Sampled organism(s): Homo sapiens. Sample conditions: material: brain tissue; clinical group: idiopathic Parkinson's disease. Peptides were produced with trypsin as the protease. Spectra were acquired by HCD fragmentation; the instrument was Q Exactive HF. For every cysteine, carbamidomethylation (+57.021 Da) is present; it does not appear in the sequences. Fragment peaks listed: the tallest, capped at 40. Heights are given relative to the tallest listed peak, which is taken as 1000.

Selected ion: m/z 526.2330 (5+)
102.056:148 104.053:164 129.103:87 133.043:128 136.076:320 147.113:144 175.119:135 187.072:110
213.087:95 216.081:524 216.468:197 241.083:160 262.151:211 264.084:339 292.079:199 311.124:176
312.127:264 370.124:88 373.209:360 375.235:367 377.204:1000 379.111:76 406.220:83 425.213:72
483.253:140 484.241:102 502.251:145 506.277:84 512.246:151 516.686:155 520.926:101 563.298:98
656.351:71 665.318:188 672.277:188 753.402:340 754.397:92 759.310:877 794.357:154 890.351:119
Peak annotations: {"a1": 102.056, "M immonium": 104.053, "y1": 175.119, "b2-H2O": 213.087, "y2": 262.151, "y3": 375.235, "y4": 506.277, "y5": 563.298}
Best hit: ETPHSHQPQHQDHDSSESGMLSR - 0.60; something else - 0.40
Another precursor seems to contribute: CMSCSSYR (2+, m/z 525.69): b2 292.079, b3 379.111, y3 425.213, y4 512.246, y5 672.277, y6 759.310, y7 890.351